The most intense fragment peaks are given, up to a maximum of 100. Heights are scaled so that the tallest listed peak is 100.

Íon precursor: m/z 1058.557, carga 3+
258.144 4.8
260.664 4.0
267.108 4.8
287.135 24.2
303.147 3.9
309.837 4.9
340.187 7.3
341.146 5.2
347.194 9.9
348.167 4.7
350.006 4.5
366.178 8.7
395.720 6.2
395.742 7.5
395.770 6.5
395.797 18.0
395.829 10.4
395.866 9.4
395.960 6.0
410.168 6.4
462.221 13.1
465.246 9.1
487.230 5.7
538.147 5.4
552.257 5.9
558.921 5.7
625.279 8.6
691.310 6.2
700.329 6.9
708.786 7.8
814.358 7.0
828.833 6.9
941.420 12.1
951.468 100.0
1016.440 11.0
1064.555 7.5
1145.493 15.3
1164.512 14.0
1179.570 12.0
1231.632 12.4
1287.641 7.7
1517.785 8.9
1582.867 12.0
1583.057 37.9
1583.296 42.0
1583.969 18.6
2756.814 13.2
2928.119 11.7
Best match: TNAINAVKLGELLNNSTLQDIPNFQGFNK
Estimated probability: 60%
Peak identities:
  465.246 y4
  951.468 y8
  1064.555 y9
  1179.570 y10
  287.135 b3
  487.230 internal PNFQ

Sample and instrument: Taxon: Schistosoma mansoni. The proteins underwent trypsin digestion.